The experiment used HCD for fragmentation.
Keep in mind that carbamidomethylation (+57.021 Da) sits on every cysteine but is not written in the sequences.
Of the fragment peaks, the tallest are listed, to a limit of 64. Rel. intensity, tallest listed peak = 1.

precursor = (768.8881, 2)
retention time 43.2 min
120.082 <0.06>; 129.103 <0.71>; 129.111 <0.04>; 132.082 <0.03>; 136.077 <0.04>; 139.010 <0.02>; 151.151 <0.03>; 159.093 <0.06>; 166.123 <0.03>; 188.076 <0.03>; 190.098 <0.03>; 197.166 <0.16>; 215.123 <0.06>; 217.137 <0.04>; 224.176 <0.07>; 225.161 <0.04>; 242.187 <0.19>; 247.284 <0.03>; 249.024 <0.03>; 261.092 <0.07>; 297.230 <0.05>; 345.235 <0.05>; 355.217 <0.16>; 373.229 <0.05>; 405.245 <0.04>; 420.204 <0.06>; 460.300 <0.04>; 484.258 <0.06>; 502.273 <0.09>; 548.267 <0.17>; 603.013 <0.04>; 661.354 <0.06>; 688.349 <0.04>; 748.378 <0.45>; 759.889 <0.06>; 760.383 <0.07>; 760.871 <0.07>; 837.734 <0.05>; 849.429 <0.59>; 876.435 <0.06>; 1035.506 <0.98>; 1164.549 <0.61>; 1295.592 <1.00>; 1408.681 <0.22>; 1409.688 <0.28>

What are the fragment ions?
- 420.204: y3
- 548.267: y4
- 661.354: y5
- 748.378: y6
- 849.429: y7
- 1035.506: y8
- 1164.549: y9
- 1295.592: y10
- 1408.681: y11
- 242.187: b2
- 373.229: b3
- 502.273: b4
- 688.349: b5
- 876.435: b7
- 224.176: b2-H2O
- 225.161: b2-NH3
- 355.217: b3-H2O
- 484.258: b4-H2O
- 345.235: a3
- 759.889: prec-H2O++
- 760.383: prec-NH3++
- 261.092: int. ME
- 159.093: Imm-W
- 1409.688: y11 M+1

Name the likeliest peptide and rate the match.
KLMEWTSLQNMR
Est. probability: 0.99

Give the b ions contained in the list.
b2, b3, b4, b5 and b7.